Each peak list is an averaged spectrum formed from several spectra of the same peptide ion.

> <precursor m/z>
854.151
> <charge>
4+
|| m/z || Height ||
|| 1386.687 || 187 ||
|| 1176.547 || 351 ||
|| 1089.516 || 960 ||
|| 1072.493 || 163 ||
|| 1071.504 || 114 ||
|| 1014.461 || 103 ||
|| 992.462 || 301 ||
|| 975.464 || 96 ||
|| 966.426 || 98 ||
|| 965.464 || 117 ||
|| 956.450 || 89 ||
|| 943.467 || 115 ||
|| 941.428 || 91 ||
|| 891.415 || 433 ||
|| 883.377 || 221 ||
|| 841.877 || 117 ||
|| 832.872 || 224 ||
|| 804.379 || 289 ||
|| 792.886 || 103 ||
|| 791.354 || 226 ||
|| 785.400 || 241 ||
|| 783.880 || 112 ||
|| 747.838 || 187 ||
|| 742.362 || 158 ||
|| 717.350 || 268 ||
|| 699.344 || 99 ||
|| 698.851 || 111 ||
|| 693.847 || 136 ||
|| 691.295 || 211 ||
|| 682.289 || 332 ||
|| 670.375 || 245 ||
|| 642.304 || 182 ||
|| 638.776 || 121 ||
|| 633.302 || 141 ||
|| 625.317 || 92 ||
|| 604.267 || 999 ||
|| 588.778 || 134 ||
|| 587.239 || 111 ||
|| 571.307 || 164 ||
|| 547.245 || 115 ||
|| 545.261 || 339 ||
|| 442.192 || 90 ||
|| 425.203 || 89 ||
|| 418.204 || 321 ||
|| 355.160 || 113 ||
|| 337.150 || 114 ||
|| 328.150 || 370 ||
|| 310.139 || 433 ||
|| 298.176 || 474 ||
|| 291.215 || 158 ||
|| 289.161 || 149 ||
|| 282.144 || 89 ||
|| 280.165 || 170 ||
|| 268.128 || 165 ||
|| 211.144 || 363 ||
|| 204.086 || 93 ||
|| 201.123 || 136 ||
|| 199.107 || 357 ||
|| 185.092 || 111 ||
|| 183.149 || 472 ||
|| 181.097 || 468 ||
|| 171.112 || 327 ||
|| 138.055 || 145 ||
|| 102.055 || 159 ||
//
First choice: [+144.1021]-RSNS[+79.9663]VDTGPSSSLSTPTEPLSPTSSLGEERN (confidence 55%); else [+144.1021]-RS[+79.9663]NSVDTGPSSSLSTPTEPLSPTSSLGEERN (confidence 40%)
Protein match: Glycogen [starch] synthase, muscle (Gys1, Q9Z1E4)
Ion assignments (first sequence):
E immonium 102.055
LG internal 171.112
TP-H2O internal 181.097
PL-CO internal 183.149
PS internal 185.092
TP internal 199.107
SL internal 201.123
PL internal 211.144
PLS-H2O internal 280.165
y2 289.161
PLS internal 298.176
PTE-H2O internal 310.139
PTE internal 328.150
y3 418.204
PTEP internal 425.203
b6++ 442.192
y10++ 545.261
y4 547.245
b4-H3PO4 571.307
y5-NH3 587.239
y11++ 588.778
y5 604.267
PTEPLS internal 625.317
b5-H3PO4 670.375
b12-H2O++ 691.295
y13++ 693.847
y6-H2O 699.344
y6 717.350
b13-H2O++ 747.838
b6-H3PO4 785.400
b14-H2O++ 791.354
y7 804.379
b15-H2O++ 841.877
b6 883.377
y8 891.415
b17-NH3++ 941.428
b8-H3PO4 943.467
b18-H3PO4++ 965.464
y9 992.462
b18++ 1014.461
y10-H2O 1071.504
y10-NH3 1072.493
y10 1089.516
y11 1176.547
y13 1386.687

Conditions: The sample analysed here came from Mus musculus. How were the ions fragmented? By HCD.